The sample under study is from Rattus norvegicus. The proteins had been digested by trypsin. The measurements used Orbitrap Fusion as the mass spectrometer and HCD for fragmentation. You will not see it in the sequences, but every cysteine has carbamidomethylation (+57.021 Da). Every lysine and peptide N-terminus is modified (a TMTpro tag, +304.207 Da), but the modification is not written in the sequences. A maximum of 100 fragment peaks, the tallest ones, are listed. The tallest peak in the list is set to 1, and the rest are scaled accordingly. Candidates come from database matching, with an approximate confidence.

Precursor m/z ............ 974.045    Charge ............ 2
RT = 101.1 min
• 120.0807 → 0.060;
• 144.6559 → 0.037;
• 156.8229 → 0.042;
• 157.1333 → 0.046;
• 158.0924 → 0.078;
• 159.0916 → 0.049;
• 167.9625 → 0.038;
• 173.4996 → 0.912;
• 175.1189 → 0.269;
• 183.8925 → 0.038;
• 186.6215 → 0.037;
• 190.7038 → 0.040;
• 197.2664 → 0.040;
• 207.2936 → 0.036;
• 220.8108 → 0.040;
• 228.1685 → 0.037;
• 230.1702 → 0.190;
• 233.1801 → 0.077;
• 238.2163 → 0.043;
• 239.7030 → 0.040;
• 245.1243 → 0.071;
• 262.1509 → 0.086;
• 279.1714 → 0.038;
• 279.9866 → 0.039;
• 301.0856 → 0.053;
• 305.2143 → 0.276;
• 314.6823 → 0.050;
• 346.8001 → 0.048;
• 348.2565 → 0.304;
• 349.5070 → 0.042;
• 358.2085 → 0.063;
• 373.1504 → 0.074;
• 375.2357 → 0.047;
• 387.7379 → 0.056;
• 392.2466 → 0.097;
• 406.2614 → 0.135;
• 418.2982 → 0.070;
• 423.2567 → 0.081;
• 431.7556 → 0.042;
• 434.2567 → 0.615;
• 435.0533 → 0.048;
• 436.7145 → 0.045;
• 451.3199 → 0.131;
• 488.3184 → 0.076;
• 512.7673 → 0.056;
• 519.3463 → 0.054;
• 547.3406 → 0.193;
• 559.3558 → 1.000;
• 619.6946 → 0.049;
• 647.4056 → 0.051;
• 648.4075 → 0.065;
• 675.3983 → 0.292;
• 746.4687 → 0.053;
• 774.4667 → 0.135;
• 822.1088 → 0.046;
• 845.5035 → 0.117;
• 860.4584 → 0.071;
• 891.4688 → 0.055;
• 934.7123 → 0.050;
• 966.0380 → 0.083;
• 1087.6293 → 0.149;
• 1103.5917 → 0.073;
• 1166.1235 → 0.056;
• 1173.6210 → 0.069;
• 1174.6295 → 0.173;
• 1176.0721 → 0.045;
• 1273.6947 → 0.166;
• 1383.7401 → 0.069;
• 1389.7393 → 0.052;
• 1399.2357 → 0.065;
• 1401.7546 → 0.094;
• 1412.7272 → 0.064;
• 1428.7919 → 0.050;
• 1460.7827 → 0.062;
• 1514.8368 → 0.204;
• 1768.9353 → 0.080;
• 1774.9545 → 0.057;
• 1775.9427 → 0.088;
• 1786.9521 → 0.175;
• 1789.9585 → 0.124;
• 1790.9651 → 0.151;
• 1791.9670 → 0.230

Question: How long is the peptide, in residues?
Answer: 14 amino acid residues.

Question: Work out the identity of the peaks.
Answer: 175.1189 -> y1, 262.1509 -> y2, 375.2357 -> y3, 488.3184 -> y4, 559.3558 -> y5, 860.4584 -> y7, 1173.6210 -> y10, 434.2567 -> b1, 547.3406 -> b2, 675.3983 -> b3, 774.4667 -> b4, 845.5035 -> b5, 1087.6293 -> b7, 158.0924 -> y1-NH3, 245.1243 -> y2-NH3, 358.2085 -> y3-NH3, 406.2614 -> a1, 519.3463 -> a2, 647.4056 -> a3, 746.4687 -> a4, 373.1504 -> internal WDA, 159.0916 -> imm. W, 305.2143 -> whole tag

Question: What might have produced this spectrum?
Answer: ELQVAELWDALLSR (confidence 99%)

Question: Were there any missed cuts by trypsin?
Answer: It has none.

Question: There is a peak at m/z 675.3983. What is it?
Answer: m/z 675.3983 is labelled b3, which refers to the first 3 residues (ELQ), charge 1+.

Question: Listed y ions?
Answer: y1, y2, y3, y4, y5, y7 and y10.